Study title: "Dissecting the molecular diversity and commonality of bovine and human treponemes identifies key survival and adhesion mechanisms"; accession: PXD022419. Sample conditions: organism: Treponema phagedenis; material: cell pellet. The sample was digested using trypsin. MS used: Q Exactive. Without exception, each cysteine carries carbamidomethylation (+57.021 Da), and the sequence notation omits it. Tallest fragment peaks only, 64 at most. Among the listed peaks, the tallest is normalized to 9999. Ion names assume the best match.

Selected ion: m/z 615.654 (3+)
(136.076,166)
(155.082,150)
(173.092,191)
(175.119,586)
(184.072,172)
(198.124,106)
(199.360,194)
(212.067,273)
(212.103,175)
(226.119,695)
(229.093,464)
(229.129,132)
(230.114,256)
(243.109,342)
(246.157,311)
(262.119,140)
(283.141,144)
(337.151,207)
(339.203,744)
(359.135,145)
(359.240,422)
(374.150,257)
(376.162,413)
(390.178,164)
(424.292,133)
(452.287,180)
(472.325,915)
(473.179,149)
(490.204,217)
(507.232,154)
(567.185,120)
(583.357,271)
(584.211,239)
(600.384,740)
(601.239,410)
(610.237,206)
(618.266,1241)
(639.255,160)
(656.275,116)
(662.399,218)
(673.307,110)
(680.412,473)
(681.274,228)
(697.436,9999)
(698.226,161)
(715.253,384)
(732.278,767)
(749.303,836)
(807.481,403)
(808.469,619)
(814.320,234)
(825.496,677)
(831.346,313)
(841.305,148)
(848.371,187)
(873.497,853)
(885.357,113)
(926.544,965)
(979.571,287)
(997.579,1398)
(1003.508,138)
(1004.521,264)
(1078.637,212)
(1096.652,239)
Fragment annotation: y1 +R 175.119, y2 +A 246.157, y3 +I 359.240, y4 +L 472.325, y5 +Q 600.384, y6 +P 697.436, y7 +Q 825.496, y8 +T 926.544, y9 +A 997.579, y10 +V 1096.652, b2 +NN 229.093, b3 +F 376.162, b4 +N 490.204, b5 +Q 618.266, b6 +M 749.303, b7 +V 848.371, y2-NH3 229.129, y5-NH3 583.357, y6-NH3 680.412, y7-NH3 808.469, y9-H2O 979.571, y10-H2O 1078.637, b2-NH3 212.067, b3-NH3 359.135, b4-NH3 473.179, b5-NH3 601.239, b6-NH3 732.278, b7-NH3 831.346, AT-H2O internal 155.082, AT internal 173.092, QP-CO internal 198.124, TQ-H2O internal 212.103, QP internal 226.119, TQ internal 230.114, NQ internal 243.109, NF internal 262.119, PQL internal 339.203, NQM internal 374.150, FNQ internal 390.178, PQLI internal 452.287
Proposed peptides:
1. NNFNQMVATQPQLIAR, probability 0.99
Modifications: none; Elemental formula: C79H129N25O24S; Monoisotopic mass: 1843.9363 Da; Explained intensity: 84%; Bond coverage: 14 of 15; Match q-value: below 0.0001; Observed mass: 1843.940 Da
Probably co-isolated: HGDWNACMPNQVFLR, 3+, precursor 615.62. Ions: b5 610.237, y5 662.399, b6 681.274, b7 841.305, y7 873.497